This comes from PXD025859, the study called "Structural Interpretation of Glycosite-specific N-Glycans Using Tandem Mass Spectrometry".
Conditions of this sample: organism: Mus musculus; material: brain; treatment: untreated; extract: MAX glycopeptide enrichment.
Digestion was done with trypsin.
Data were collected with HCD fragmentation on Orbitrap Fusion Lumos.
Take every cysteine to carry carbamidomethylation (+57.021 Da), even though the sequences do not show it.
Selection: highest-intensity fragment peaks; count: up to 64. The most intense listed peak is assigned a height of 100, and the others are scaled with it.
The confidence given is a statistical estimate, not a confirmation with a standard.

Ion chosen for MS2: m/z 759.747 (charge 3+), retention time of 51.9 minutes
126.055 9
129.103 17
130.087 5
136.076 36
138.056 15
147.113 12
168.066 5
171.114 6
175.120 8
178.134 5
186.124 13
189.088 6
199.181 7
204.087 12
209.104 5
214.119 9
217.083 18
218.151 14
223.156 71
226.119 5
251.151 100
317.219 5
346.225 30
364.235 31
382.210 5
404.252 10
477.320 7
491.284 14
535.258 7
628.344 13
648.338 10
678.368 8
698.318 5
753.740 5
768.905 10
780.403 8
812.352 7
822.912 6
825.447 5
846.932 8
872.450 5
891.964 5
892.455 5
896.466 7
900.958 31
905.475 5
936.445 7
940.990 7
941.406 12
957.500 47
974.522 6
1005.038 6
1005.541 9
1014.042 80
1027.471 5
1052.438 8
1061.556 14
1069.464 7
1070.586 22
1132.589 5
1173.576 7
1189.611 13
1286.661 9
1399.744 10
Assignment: HLIIGVSSDRGLCGAIHSSVAK, probability 99%
Modifications: only the fixed ones
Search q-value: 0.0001
Stretches of unproven order: S7-D9, R10-A15
Matched peaks: b2 (251.151), y20++ (1014.042), a2 (223.156), y19++ (957.500), b3 (364.235), y18++ (900.958), b3-H2O (346.225), y21++ (1070.586), y1-H2O (129.103), y5 (491.284), y2 (218.151), y6 (628.344), y1 (147.113), y4 (404.252), b15++ (768.905), y20-H2O++ 13C (1005.541), y13++ (678.368), b4 (477.320), int(IG) (171.114), y20-H2O++ (1005.038), y16++ (822.912), b16++ (825.447), y1-NH3 (130.087), y17++ (872.450), p-H2O+++ (753.740), y3 (317.219)